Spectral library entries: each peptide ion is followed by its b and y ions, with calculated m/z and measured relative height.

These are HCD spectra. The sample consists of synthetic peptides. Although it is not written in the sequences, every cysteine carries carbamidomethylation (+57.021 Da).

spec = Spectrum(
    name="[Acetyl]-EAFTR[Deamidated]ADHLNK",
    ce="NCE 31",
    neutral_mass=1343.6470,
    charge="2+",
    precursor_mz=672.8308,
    mass_to_charge=[147.11, 243.10, 261.16, 374.24, 390.17, 478.25, 491.21, 511.30, 551.79, 626.33, 697.36, 854.45, 955.50, 1102.56, 1198.55],
    rel=[63, 100, 33, 15, 33, 12, 14, 37, 11, 30, 93, 15, 36, 10, 9],
    annotation=["y1", "b2", "y2", "y3", "b3", "y8^2", "b4", "y4", "y9^2", "y5", "y6", "y7", "y8", "y9", "b10"]
)

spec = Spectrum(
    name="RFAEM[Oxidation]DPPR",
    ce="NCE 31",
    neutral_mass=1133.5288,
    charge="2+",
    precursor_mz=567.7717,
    mass_to_charge=[175.12, 369.22, 504.26, 766.32],
    rel=[11, 100, 2, 45],
    annotation=["y1", "y3", "b4", "b6"]
)

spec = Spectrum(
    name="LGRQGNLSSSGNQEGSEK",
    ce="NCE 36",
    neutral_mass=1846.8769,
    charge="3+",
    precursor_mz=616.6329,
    mass_to_charge=[147.11, 171.11, 276.16, 313.67, 327.21, 363.19, 370.21, 413.73, 420.21, 455.27, 457.25, 512.29, 549.25, 626.34, 677.31, 739.42, 791.35, 826.45, 848.37, 867.90, 913.48, 935.41, 1022.44, 1109.47, 1171.58],
    rel=[12, 1, 8, 13, 7, 12, 12, 7, 47, 5, 1, 6, 31, 100, 14, 30, 17, 15, 45, 4, 7, 37, 43, 20, 3],
    annotation=["y1", "b2", "y2", "b6^2", "b3", "y3", "b7^2", "b8^2", "y4", "b4", "b9^2", "b5", "y5", "b6", "y6", "b7", "y7", "b8", "y8", "y17^2", "b9", "y9", "y10", "y11", "b12"]
)

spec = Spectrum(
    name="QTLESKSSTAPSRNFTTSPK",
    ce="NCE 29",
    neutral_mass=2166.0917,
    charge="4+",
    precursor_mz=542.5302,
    mass_to_charge=[147.11, 230.11, 244.17, 331.20, 378.87, 402.55, 432.25, 519.27, 533.29, 536.95, 565.96, 567.80, 603.32, 608.97, 609.30, 646.67, 653.84, 674.34, 680.36, 697.36, 740.87, 804.92, 848.44, 912.96],
    rel=[1, 4, 12, 2, 17, 1, 2, 4, 2, 6, 27, 100, 44, 15, 15, 27, 18, 3, 15, 17, 41, 2, 6, 2],
    annotation=["y1", "b2", "y2", "y3", "y10^3", "y11^3", "y4", "y9^2", "y5", "y15^3", "y16^3", "y10^2", "y11^2", "y17^3", "b12^2", "y18^3", "y12^2", "b19^3", "y6", "y13^2", "y14^2", "y15^2", "y16^2", "y17^2"]
)

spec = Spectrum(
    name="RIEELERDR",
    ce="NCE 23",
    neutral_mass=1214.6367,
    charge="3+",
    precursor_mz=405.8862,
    mass_to_charge=[175.12, 223.63, 270.19, 288.15, 290.15, 344.69, 399.24, 409.21, 463.76, 473.73, 521.27, 528.28, 530.28, 641.36, 770.40],
    rel=[54, 21, 4, 2, 6, 73, 23, 29, 6, 9, 100, 49, 49, 6, 6],
    annotation=["y1", "y3^2", "b2", "y4^2", "y2", "y5^2", "b3", "y6^2", "b7^2", "y7^2", "b8^2", "b4", "y8^2", "b5", "b6"]
)

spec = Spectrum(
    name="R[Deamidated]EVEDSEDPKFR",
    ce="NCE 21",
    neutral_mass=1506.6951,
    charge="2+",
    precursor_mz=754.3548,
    mass_to_charge=[175.12, 287.14, 322.19, 386.20, 515.25, 547.34, 561.76, 611.29, 630.27, 662.36, 675.81, 791.40, 846.35, 878.44, 961.37, 993.46, 1122.51, 1221.57, 1333.59, 1350.62],
    rel=[3, 10, 2, 10, 7, 100, 2, 13, 9, 7, 44, 3, 2, 15, 61, 11, 15, 14, 2, 2],
    annotation=["y1", "b2", "y2", "b3", "b4", "y4", "y9^2", "y10^2", "b5", "y5", "y11^2", "y6", "b7", "y7", "b8", "y8", "y9", "y10", "b11", "y11"]
)